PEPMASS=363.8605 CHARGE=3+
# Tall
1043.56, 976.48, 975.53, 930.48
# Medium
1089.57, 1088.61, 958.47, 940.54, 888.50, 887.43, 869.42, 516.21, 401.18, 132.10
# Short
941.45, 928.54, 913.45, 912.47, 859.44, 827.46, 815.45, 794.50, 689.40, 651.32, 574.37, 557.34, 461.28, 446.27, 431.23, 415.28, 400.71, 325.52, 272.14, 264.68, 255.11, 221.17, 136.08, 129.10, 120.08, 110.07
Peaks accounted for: 132.10 -> y1 +L, 446.27 -> y4 +RSA, 574.37 -> y5 +K, 689.40 -> y6 +D, 325.52 -> y8+++ +RE, 272.14 -> b2 +DR, 401.18 -> b3 +E, 516.21 -> b4 +D, 400.71 -> b6++ +KR, 887.43 -> b7 +S, 958.47 -> b8 +A, 557.34 -> y5-NH3, 255.11 -> b2-NH3, 869.42 -> b7-H2O, 941.45 -> b8-NH3, 859.44 -> a7, 930.48 -> a8, 1089.57 -> prec
Best match: DREDKRSAL
Estimated confidence: very high
PTMs: none
Precursor mass error: +2.0 ppm
Backbone bonds with an ion: 8 of 8
Precursor neutral mass: 1088.560 Da
Residues the ladder does not order: none

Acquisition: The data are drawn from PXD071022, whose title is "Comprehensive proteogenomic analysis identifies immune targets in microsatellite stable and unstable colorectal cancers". The sample comes from Homo sapiens. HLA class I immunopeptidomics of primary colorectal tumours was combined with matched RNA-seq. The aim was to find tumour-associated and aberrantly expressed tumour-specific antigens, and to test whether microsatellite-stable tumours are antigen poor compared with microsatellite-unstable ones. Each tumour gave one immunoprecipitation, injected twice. The sample: material: primary tumor tissue (colon); clinical group: colorectal adenocarcinoma; extract: HLA class I peptides (W6/32 immunoprecipitation). The workflow contained no protease digestion step. Mass spectrometer: Orbitrap Ascend.